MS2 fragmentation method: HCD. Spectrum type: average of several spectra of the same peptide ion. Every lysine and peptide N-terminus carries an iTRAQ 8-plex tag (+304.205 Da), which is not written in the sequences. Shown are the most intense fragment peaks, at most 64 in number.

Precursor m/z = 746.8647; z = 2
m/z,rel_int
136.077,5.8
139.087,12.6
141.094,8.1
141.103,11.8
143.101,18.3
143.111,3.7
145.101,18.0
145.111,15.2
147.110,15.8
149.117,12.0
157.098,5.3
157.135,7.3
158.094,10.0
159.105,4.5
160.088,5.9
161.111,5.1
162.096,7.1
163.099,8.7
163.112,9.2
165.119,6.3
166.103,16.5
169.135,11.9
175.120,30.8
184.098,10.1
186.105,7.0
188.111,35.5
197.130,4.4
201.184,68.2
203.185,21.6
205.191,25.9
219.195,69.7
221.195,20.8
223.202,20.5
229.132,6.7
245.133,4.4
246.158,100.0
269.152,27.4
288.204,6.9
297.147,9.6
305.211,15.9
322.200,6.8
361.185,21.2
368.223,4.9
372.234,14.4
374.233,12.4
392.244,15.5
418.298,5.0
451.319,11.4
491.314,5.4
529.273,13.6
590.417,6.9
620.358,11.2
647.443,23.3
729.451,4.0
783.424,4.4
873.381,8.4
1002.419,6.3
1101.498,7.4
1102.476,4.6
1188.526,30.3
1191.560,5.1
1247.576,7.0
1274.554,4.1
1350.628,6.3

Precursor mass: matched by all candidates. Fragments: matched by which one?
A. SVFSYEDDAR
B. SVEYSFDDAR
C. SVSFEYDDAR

Option B, SVEYSFDDAR. Matched b and y ion counts: 8 for A, 11 for B and 8 for C.

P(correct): 0.99
Annotation: imm. Y at 136.08, y1-NH3 at 158.09, y1 at 175.12, y2-NH3 at 229.13, y2 at 246.16, tag ion at 305.21, y3 at 361.19, b1 at 392.24, b2 at 491.31, b3 at 620.36, b4 at 783.42, y7 at 873.38, y8 at 1002.42, y9 at 1101.50, b8 at 1247.58